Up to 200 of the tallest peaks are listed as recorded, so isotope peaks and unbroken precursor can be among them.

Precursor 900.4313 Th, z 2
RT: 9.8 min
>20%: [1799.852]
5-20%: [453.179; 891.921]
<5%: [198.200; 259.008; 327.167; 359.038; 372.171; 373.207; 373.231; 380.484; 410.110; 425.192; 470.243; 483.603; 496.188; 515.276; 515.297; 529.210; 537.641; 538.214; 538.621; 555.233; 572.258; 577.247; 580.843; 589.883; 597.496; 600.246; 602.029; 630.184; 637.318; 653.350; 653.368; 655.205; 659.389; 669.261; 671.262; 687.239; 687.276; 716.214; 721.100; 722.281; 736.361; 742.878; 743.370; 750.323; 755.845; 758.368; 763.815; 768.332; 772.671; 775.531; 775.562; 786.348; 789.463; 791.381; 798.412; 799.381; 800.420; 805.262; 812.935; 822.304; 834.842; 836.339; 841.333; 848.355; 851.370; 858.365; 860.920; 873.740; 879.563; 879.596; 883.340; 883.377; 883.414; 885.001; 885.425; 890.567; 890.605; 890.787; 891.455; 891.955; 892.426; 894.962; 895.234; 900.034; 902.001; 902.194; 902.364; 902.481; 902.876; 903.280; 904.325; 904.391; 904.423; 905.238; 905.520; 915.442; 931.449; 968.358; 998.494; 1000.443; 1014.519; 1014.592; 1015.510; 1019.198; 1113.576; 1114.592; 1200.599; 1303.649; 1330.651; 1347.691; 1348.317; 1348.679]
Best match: AEDHFSVVDFNHNIR
Conf.: very strong, 99%
Modified residues: none; Matched intensity: 69%; Bond coverage: 8 of 14; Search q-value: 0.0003; Observed mass: 1798.848 Da; Order not fixed by the main ion series: A1-D3, N11-R15
Assignments:
y5 653.350
y6 800.420
y7 915.442
y8 1014.519
y9 1113.576
y10 1200.599
y11 1347.691
y12^2 742.878
b4 453.179
b5 600.246
b6 687.276
b7 786.348
b8 885.425
b9 1000.443
y11-NH3 1330.651
y13-H2O^2 791.381
b6-H2O 669.261
b7-H2O 768.332
parent-NH3^2 891.921
parent 1799.852
internal HFS 372.171
internal EDHF 529.210
parent-NH3^2 isotope 892.426

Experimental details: The peptides come from proteins digested with trypsin.